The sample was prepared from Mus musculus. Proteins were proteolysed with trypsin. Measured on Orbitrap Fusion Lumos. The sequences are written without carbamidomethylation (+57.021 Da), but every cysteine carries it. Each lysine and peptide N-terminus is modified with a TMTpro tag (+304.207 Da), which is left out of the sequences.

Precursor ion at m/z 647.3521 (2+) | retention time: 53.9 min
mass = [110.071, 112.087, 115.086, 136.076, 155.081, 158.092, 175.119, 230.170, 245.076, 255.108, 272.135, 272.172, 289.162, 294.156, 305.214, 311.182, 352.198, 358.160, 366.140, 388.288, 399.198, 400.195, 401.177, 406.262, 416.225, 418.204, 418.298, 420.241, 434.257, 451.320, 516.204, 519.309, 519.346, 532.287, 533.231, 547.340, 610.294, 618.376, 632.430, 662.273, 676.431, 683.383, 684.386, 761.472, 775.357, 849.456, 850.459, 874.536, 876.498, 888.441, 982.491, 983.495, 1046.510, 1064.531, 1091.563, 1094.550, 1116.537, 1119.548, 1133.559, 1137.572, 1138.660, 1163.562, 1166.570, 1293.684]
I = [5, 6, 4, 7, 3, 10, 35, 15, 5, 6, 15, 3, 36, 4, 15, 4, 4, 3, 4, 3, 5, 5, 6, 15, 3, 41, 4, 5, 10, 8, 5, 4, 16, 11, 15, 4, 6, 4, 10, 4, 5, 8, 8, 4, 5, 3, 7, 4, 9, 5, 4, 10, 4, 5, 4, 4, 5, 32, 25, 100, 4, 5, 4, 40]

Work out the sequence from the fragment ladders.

The neutral mass calculated from the precursor m/z 647.3521 and charge 2+ is 1292.690 Da.

Here is the y series, read from the C-terminus and starting from water plus a proton (19.018):
y1 175.119: +156.101 = R
y2 289.162: +114.043 = N
y3 418.204: +129.042 = E
y4 533.231: +115.027 = D
y5 662.273: +129.042 = E
y6 775.357: +113.084 = L/I
y7 888.441: +113.084 = L/I
From the end of the y ladder to the whole peptide (MH+): 405.26 = T with the terminal +304.21

b series | from N-terminus | start H+ (1.007):
b1 406.262: +405.255 = T with the terminal +304.21
b2 519.346: +113.084 = L/I
b3 632.430: +113.084 = L/I
b4 761.472: +129.042 = E
b5 876.498: +115.026 = D
What is left from the last b ion to MH+ less water: 399.19 = an unassigned stretch

Peptide: TILEDENR | calculated mass: 1292.690 Da. Note that the steps do not separate L from I.

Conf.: 99%
Peaks accounted for:
175.119  y1
289.162  y2
418.204  y3
533.231  y4
662.273  y5
775.357  y6
888.441  y7
406.262  b1
519.346  b2
632.430  b3
761.472  b4
876.498  b5
158.092  y1-NH3
272.135  y2-NH3
400.195  y3-H2O
401.177  y3-NH3
516.204  y4-NH3
358.160  int LED
112.087  immonium R-NH3
305.214  cleaved tag